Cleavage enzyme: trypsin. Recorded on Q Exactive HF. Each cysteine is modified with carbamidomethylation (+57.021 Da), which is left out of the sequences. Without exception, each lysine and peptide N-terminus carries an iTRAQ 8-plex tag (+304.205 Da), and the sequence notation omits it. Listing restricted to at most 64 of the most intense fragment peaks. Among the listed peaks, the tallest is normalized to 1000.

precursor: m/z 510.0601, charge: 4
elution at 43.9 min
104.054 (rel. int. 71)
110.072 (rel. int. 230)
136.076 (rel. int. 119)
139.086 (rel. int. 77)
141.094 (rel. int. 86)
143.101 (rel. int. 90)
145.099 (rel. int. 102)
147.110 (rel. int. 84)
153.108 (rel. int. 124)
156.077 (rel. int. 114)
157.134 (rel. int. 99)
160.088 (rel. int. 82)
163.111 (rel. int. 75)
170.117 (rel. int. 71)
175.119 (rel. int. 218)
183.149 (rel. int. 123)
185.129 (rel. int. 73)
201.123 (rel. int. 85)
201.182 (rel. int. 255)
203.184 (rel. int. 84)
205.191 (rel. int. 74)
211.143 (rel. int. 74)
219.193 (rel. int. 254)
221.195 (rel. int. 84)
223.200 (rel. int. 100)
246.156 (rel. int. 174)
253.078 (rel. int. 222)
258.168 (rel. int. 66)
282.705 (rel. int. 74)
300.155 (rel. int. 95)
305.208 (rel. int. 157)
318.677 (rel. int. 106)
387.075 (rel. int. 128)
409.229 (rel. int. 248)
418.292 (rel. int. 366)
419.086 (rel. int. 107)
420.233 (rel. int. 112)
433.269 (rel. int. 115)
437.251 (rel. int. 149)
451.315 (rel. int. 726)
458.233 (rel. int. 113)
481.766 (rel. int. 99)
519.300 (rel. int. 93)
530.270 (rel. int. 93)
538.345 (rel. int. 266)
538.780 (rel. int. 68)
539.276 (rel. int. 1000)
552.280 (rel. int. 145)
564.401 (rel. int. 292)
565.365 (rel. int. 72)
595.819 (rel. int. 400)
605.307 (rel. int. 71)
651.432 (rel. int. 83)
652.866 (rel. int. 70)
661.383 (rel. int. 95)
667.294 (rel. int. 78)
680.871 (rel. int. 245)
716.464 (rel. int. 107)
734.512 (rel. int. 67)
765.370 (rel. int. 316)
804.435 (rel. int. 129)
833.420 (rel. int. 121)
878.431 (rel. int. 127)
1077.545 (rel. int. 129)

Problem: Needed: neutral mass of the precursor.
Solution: From (m/z − 1.00728) × 4 we get 2036.211 Da.

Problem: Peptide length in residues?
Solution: The peptide has 13 residues.

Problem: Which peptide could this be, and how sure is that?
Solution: RGEVTN[Deamidated]DILGIIK
Posterior probability: 0.90
Lower-ranked matches: none close

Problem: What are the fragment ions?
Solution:
- y1 +K, 451.32
- y2 +I, 564.40
- y2(2+), 282.71
- y4 +GI, 734.51
- b6(2+), 481.77
- b7 +D, 1077.55
- b7(2+), 539.28
- b8(2+) +I, 595.82
- b10(2+) +LG, 680.87
- b7-18(2+), 530.27

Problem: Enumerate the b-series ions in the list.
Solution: b6, b7, b8 and b10.

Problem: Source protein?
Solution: Chitinase domain-containing protein 1 (C7M84_013145, A0A423SX39), residues 160 to 172; the same sequence is also encoded elsewhere (other genes: 1).